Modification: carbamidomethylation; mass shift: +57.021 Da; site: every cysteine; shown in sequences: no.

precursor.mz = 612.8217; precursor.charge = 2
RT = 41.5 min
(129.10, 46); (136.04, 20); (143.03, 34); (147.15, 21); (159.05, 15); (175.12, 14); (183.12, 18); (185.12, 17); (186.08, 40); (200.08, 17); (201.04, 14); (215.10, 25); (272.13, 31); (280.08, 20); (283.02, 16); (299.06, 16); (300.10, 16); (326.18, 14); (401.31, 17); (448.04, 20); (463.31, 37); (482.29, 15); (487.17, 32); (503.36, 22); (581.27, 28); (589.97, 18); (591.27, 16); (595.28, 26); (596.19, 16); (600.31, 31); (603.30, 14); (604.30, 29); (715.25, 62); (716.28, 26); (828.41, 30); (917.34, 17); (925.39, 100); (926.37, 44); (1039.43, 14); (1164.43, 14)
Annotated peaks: 175.12 -> y1; 186.08 -> b2; 272.13 -> y2 or a3; 283.02 -> b3-NH3; 300.10 -> b3; 463.31 -> y8^2; 487.17 -> y4; 600.31 -> y5; 715.25 -> y6; 716.28 -> y6 iso1; 828.41 -> y7; 925.39 -> y8; 926.37 -> y8 iso1; 1039.43 -> y9
Candidate: ANNPIDITNPR, almost certain
Mods: none | Mass error: +2.4 ppm | Explained intensity: 48% | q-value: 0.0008 | Taxon: Exaiptasia diaphana | Neutral mass: 1223.629 Da | Order taken from the database: A1-N2, T8-P10

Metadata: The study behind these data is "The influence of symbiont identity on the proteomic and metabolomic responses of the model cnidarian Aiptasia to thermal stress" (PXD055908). Sample source (organism): Exaiptasia diaphana. The enzyme used for digestion was trypsin. The measurements used Orbitrap Fusion Lumos as the mass spectrometer and HCD for fragmentation. Fragments were measured at unit resolution, so match them within 0.5 m/z.